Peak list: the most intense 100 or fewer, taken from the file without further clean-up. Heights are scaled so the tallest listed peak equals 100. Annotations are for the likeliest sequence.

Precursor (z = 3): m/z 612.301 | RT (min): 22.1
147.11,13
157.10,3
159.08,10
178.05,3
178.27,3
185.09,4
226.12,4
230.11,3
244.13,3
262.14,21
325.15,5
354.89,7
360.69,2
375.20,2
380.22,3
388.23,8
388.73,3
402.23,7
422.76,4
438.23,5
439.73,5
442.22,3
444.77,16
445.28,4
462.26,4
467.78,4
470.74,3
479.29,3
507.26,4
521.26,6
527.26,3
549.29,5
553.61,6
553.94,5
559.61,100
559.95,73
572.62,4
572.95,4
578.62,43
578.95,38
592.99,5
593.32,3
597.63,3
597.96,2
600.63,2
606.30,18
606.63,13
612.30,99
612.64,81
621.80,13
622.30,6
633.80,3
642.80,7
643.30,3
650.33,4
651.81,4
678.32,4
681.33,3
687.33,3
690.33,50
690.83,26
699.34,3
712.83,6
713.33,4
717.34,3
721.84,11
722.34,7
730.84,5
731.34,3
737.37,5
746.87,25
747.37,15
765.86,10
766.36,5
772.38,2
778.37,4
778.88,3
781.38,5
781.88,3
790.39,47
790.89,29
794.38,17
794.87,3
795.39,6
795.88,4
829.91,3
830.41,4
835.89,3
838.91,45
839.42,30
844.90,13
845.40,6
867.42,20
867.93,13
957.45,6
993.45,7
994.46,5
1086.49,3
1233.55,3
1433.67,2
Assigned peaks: y1 +K (147.11); y2 +D (262.14); y4 +SI (462.26); y5 +S (549.29); y6 +T (650.33); y7 +S (737.37); y8 +G (794.38); y9 +Y (957.45); y10 +E (1086.49); y11++ +R (621.80); y12++ +H (690.33); y13++ +L (746.87); y14++ +S (790.39); y14+++ (527.26); y15++ +P (838.91); y15+++ (559.61); y16++ +G (867.42); y16+++ (578.62); b2 +TG (159.08); b7++ (375.20); b8++ +E (439.73); b9++ +Y (521.26); b13++ (687.33); b14++ +S (730.84); b16++ +ID (844.90); y2-H2O (244.13); y12-H2O++ (681.33); y14-H2O++ (781.38); y15-H2O++ (829.91); b4-H2O (325.15); b5-H2O (438.23); b13-H2O++ (678.32); b14-H2O++ (721.84); b15-H2O++ (778.37); b16-H2O++ (835.89); p-H2O+++ (606.30); p+++ (612.30); internal PS-CO (157.10); internal PS (185.09); y15+++ isotope (559.95); y16+++ isotope (578.95); p-H2O+++ isotope (606.63); p+++ isotope (612.64); y11++ isotope (622.30); y12++ isotope (690.83); b14-H2O++ isotope (722.34); b14++ isotope (731.34); y13++ isotope (747.37); y14-H2O++ isotope (781.88); y14++ isotope (790.89); y8 isotope (795.39); y15-H2O++ isotope (830.41); y15++ isotope (839.42); b16++ isotope (845.40); y16++ isotope (867.93)
Best match: TGPSLHREYGSTSSIDK
Estimated probability: 0.99
Modifications: none | Matched intensity: 83% | Bond coverage: 16 of 16 | Source protein: Signal-induced proliferation-associated 1-like protein 1 (SIPA1L1, O43166) | Residues: 198-214 | Taxon: Homo sapiens | Neutral mass: 1833.881 Da | Order taken from the database: none

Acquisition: Organisms in this study: Homo sapiens and Mus musculus. The peptides come from proteins digested with trypsin. Instrument used: Orbitrap Fusion Lumos. Fragmentation used: HCD.